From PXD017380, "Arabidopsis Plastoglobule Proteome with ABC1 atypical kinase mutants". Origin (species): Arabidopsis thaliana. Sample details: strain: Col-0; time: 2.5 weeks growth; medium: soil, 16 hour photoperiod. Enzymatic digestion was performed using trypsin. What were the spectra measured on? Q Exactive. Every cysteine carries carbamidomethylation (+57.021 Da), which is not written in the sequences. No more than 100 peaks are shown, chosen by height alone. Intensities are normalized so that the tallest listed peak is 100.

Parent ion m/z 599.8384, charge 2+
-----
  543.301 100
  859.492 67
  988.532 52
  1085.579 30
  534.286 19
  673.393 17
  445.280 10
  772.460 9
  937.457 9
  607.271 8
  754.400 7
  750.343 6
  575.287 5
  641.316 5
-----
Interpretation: IPESVEVLGQK
Assignment confidence: confident
Other candidates: nothing close
Mods: none | Elemental formula: C53H91N13O18 | Matched intensity: 92%
Annotated peaks: [(543.301, "y10^2+"), (859.492, "y8"), (988.532, "y9"), (1085.579, "y10"), (534.286, "y10-18^2+"), (673.393, "y6"), (445.280, "y4"), (772.460, "y7"), (754.400, "b7"), (641.316, "int(PESVEV)")]